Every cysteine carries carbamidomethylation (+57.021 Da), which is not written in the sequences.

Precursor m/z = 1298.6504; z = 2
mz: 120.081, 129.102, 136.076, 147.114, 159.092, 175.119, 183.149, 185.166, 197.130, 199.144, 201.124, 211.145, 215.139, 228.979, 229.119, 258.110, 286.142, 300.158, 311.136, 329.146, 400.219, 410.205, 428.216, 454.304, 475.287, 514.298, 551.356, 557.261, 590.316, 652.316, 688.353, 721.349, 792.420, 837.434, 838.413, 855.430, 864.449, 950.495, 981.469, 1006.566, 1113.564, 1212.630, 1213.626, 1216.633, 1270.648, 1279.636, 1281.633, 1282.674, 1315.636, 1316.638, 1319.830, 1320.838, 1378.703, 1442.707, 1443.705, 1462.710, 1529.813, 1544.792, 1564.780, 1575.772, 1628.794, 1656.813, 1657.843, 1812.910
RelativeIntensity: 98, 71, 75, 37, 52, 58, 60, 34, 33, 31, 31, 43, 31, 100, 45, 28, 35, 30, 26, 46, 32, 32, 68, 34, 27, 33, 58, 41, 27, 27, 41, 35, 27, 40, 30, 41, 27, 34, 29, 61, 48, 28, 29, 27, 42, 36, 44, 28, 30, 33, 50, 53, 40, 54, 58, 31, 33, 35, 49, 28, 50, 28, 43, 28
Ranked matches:
1) EGAAVEINALWYNALM[+15.9949]IMDQISK | 0.85
Chemical formula: C115H182N28O36S2
Matched intensity: 40%
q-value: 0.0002
Measured neutral mass: 2595.286 Da
Order not fixed by the main ion series: E1-A3, I7-N8, N13-L15, M16-I17, Q20-S22
Fragment annotation: 129.102 -> y1-H2O | 136.076 -> immonium Y | 147.114 -> y1 | 159.092 -> immonium W | 258.110 -> b3 | 300.158 -> internal AVE | 311.136 -> b4-H2O | 329.146 -> b4 | 400.219 -> a5 | 410.205 -> b5-H2O | 428.216 -> b5 | 475.287 -> y4 | 557.261 -> b6 | 590.316 -> y5 | 721.349 -> y6 | 855.430 -> b9 | 950.495 -> b10-H2O | 981.469 -> y8 | 1279.636 -> y11 | 1378.703 -> y12-CH4SO | 1442.707 -> y12 | 1443.705 -> y12 M+1 | 1564.780 -> y13-CH4SO | 1628.794 -> y13 | 1812.910 -> y15

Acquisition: Proteins were digested with trypsin. Instrument: Orbitrap Exploris 480, HCD.